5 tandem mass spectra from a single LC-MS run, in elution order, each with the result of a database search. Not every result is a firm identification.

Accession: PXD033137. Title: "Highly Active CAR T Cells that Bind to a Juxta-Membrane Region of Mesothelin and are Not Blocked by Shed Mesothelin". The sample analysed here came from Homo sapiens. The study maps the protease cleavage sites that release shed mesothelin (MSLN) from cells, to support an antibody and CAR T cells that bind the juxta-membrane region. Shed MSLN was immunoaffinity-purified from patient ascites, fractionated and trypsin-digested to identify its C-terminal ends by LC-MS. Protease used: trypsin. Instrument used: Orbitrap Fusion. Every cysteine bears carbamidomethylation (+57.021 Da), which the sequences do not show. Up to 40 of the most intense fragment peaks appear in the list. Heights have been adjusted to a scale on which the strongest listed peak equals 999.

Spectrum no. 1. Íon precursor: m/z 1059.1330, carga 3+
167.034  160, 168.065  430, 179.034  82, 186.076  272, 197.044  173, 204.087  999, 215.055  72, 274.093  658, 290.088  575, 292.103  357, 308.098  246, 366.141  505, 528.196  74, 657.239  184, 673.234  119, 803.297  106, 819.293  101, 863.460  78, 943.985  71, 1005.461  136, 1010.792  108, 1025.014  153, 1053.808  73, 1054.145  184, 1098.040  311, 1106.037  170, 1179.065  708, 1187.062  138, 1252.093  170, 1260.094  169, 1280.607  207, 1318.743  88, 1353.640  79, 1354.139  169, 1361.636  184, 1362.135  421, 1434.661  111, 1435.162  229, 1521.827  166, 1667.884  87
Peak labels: no assignments
Putative peptide: none found

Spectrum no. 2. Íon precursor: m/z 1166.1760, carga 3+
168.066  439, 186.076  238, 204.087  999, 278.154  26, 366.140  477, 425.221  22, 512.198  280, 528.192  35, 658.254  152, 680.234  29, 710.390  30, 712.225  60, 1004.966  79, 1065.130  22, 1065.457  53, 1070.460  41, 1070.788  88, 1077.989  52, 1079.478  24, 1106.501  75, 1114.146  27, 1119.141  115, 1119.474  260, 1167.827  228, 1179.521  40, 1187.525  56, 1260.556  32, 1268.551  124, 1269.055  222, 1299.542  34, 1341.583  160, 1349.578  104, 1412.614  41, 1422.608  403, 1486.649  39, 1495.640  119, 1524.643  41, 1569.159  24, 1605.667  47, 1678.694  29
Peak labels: no assignments
Putative peptide: no peptide assigned

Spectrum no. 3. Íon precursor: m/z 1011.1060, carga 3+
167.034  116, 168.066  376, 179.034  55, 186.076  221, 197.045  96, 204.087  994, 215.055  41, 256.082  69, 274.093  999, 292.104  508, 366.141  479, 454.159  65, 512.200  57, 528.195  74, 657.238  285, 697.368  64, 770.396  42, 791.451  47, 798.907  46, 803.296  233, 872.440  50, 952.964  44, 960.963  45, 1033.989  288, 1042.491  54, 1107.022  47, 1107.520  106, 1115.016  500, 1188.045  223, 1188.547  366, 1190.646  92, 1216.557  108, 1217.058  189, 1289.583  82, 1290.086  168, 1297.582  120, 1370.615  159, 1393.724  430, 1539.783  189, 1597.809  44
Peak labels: no assignments
Putative peptide: not identified

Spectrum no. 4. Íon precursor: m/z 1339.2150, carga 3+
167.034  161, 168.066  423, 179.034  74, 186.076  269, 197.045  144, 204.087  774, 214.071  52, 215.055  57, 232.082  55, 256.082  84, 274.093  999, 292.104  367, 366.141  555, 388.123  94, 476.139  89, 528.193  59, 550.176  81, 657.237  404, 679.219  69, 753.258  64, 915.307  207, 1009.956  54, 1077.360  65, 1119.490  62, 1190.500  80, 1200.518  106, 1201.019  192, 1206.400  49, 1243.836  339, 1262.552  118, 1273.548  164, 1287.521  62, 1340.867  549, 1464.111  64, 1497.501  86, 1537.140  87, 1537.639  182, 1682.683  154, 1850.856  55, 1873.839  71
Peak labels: no assignments
Putative peptide: unknown

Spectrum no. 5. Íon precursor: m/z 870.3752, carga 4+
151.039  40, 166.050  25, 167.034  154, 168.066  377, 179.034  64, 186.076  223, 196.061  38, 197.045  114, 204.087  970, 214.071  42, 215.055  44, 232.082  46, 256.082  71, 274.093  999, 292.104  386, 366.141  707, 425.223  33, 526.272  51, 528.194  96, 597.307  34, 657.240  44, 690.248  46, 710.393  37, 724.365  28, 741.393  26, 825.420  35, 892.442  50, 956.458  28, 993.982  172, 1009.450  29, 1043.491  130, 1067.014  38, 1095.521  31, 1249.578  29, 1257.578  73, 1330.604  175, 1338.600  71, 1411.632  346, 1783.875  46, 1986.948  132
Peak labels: 425.223 y3; 526.272 y4; 597.307 y5; 710.393 y6; 825.420 y7; 956.458 y8; 1043.491 y9; 741.393 b7; 724.365 b7-17; 168.066 HexNAc-2H2O; 186.076 HexNAc-H2O; 204.087 HexNAc; 274.093 NeuAc-H2O; 292.104 NeuAc; 366.141 HexHexNAc; 528.194 Hex2HexNAc; 657.240 HexHexNAcNeuAc; 892.442 Y0(2+); 993.982 Y1(2+); 1067.014 Y1+Fuc(2+); 1095.521 Y2(2+); 1257.578 Y4(2+); 1338.600 Y5(2+); 1783.875 Y0; 1986.948 Y1
Putative peptide: ALSQQN[Glycan:HexNAc3Hex4Fuc1NeuAc1]VSMDLATFMK 90%
Calculated mass: 3477.4672 Da | Backbone bonds with an ion: 7 of 15